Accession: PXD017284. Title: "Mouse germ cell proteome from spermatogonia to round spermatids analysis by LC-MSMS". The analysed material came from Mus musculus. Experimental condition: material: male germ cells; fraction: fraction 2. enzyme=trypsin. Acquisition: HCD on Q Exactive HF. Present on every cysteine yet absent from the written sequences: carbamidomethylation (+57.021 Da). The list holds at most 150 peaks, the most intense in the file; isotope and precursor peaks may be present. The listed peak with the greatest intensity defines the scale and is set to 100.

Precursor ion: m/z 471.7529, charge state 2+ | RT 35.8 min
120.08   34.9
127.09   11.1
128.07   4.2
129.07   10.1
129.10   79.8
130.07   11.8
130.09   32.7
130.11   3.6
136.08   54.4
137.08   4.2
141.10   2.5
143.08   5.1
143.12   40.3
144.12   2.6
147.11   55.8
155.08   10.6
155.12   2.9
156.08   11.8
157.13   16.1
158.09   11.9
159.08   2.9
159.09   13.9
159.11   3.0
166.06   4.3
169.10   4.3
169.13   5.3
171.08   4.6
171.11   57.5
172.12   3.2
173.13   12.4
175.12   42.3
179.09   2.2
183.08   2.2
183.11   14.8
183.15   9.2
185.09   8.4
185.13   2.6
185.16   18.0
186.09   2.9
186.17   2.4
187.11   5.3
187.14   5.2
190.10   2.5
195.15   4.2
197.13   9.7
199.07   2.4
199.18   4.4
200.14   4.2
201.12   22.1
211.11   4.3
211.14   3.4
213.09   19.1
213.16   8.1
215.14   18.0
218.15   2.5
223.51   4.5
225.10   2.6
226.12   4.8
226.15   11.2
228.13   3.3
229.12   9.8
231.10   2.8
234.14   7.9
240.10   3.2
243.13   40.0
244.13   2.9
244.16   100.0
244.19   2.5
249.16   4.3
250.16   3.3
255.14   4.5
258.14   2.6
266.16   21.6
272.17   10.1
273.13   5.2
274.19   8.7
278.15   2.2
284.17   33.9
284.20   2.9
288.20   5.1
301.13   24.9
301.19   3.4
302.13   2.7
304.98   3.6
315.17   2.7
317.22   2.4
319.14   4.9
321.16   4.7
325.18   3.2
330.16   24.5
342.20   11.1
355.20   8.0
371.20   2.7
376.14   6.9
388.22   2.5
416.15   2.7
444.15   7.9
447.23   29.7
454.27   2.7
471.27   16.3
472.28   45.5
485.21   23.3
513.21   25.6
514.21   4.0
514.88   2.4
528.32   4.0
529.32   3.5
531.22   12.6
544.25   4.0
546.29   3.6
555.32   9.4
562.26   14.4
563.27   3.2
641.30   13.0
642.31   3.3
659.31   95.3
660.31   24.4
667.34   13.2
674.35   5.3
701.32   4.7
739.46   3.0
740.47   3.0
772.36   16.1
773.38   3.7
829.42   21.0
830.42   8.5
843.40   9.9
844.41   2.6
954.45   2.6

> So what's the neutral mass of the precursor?
941.491 Da = 2 × (m/z − 1.00728).

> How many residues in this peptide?
It has 8 residues.

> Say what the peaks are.
m/z 129.10: y1-18
m/z 130.09: y1-17
m/z 130.11: y1-18+i
m/z 136.08: Y immonium
m/z 137.08: Y immonium+i
m/z 143.12: a2
m/z 144.12: a2+i
m/z 147.11: y1
m/z 171.11: b2
m/z 172.12: b2+i
m/z 266.16: y2-18
m/z 284.17: y2
m/z 321.16: y5-18(2+)
m/z 330.16: y5(2+)
m/z 416.15: int. DYH
m/z 447.23: y3
m/z 513.21: int. PDYH
m/z 514.21: int. PDYH+i
m/z 544.25: y4-18
m/z 562.26: y4
m/z 563.27: y4+i
m/z 641.30: y5-18
m/z 659.31: y5
m/z 660.31: y5+i
m/z 829.42: y7
m/z 830.42: y7+i

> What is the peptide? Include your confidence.
LGLPDYHK
Conf.: very high

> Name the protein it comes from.
Bromodomain-containing protein 2 (Brd2, Q7JJ13), residues 107 to 114.